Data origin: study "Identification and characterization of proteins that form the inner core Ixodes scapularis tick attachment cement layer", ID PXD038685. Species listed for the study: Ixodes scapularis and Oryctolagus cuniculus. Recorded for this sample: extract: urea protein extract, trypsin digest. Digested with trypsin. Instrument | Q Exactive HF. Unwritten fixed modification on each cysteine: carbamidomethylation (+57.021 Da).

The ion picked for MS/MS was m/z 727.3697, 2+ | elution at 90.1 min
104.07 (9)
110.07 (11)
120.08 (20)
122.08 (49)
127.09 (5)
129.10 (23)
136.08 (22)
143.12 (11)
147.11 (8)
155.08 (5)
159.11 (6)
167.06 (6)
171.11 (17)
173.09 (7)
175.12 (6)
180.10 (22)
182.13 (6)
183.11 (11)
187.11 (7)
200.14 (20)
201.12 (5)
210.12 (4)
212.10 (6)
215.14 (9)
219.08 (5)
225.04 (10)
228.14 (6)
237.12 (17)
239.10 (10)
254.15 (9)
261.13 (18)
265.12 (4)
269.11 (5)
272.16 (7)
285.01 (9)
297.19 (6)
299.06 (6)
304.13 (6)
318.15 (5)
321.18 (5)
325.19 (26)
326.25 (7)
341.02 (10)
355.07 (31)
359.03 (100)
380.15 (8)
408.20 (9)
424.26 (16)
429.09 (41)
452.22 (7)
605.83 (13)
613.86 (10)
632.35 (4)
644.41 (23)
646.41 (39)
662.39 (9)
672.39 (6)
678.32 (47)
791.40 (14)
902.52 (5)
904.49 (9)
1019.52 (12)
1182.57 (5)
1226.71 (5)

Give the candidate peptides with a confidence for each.
VATYDLLPEMSSK
Certainty: almost certain, 99%

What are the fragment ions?
y1 = 147.11, y3 = 321.18, y4 = 452.22, y6 = 678.32, y7 = 791.40, y8 = 904.49, y9 = 1019.52, y10 = 1182.57, b2 = 171.11, b3 = 272.16, y1-H2O = 129.10, b3-H2O = 254.15, a2 = 143.12, imm. Y = 136.08

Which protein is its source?
phosphoglycerate mutase (2,3-diphosphoglycerate-independent) (8034180, B7Q0R0, Ixodes scapularis), residues 362 to 374.

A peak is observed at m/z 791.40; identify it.
The ion at m/z 791.40 is y7, corresponding to the last 7 residues (LPEMSSK), charge 1+.

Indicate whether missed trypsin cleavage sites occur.
None present.